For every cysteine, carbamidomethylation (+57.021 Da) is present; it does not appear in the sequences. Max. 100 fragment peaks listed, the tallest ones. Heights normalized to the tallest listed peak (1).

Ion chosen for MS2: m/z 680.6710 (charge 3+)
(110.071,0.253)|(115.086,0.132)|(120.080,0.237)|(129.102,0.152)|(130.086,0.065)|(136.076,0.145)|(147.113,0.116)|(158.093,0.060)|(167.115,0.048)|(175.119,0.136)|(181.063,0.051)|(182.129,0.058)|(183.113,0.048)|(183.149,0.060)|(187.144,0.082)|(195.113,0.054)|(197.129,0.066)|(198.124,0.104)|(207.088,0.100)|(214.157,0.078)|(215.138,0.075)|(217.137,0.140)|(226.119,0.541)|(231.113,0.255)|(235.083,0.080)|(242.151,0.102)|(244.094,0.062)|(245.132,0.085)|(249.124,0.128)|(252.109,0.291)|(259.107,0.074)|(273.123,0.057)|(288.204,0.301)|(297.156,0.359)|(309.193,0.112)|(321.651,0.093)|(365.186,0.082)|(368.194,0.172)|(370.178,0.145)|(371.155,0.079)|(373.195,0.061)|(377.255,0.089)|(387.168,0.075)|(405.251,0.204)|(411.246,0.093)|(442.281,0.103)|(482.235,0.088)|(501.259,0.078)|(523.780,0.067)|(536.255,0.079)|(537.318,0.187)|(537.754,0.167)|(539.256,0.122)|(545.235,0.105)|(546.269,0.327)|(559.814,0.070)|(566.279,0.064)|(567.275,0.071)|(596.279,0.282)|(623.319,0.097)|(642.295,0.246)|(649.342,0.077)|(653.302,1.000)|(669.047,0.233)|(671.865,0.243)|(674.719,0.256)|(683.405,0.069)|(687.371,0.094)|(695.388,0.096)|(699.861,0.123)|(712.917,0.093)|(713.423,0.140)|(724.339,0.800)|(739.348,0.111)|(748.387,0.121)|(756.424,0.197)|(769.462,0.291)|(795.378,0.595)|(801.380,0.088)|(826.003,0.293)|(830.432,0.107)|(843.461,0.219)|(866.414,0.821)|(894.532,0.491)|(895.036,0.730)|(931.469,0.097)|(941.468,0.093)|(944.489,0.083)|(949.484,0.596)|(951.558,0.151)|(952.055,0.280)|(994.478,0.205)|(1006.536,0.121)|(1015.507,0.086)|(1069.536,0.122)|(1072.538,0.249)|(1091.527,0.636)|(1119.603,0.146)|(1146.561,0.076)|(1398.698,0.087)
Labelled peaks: 175.119 y1 +R, 482.235 y4 +SGY, 539.256 y5 +G, 596.279 y6 +G, 653.302 y7 +G, 724.339 y8 +A, 795.378 y9 +A, 866.414 y10 +A, 994.478 y11 +Q, 1091.527 y12 +P, 546.269 y12 2+, 1398.698 y15 +PPL, 699.861 y15 2+, 748.387 y16 2+ +P, 245.132 b2 +ML, 373.195 b3 +Q, 545.235 b5 +DG, 642.295 b6 +P, 739.348 b7 +P, 949.484 b9 +PL, 158.093 y1-NH3, 537.754 y12-NH3 2+, 931.469 b9-H2O, 217.137 a2, 259.107 GGGS internal, 297.156 PQA internal, 368.194 PQAA internal, 405.251 PPPL internal, 136.076 immonium Y
Putative peptide: MLQDGPPPLPQAAAGGGSGYR (almost certain)
Modifications: none
Molecular formula: C88H138N26O28S
Theoretical neutral mass: 2038.9895 Da
Precursor error: +0.8 ppm
Explained intensity: 44%
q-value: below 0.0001
Organism: Toxoplasma gondii
Observed mass: 2038.991 Da

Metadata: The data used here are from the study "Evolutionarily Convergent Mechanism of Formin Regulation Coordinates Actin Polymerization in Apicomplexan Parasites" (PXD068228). Taxonomy: Toxoplasma gondii ME49. Recorded for this sample: strain: ME49; extract: in-gel tryptic digest. The enzyme used for digestion was trypsin. Tandem mass spectra were obtained on Orbitrap Eclipse.